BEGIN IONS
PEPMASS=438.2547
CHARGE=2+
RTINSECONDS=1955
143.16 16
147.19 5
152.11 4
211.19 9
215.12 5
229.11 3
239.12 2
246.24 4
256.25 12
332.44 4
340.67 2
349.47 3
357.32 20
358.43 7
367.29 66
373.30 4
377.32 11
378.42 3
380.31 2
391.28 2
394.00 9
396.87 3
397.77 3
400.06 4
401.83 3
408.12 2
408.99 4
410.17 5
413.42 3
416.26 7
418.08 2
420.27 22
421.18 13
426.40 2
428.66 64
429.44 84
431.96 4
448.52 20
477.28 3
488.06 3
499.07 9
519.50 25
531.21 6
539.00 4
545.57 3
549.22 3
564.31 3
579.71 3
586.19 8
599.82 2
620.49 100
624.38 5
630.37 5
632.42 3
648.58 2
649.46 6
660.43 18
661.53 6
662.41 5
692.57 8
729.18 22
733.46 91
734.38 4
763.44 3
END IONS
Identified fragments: b2 = 143.16, y1 = 147.19, y2 = 246.24, b3 = 256.25, b4 = 357.32, b4 M+1 = 358.43, y7²⁺ = 367.29, y3 = 377.32, y3 M+1 = 378.42, y8-H2O²⁺ = 394.00, p-H2O²⁺ = 429.44, y4 = 448.52, y5 = 519.50, y6 = 620.49, b7 = 630.37, y7 = 733.46, y7 M+1 = 734.38
Top candidate: AAITAAMVK
Confidence: 99%
Formula: C38H70N10O11S
Calculated monoisotopic mass: 874.4946 Da
Mass error: +0.3 ppm
Backbone bonds with an ion: 7 of 8
Source protein: Elongation factor Ts (tsf, A0A1M5YT49)
Species: Butyrivibrio fibrisolvens
Residues whose order the peaks leave open: none

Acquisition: Seven gut bacterial species were grown in YCFA medium with wheat straw fiber or fructose as single cultures, pairwise cultures and four-member consortia to test how community partners reshape each species' proteome. Cell pellets and culture supernatants were profiled by GeLC-MS/MS or fractionated shotgun proteomics. The sample was digested using trypsin. Fragmented by CID. Fragment m/z values are accurate only to about 0.5.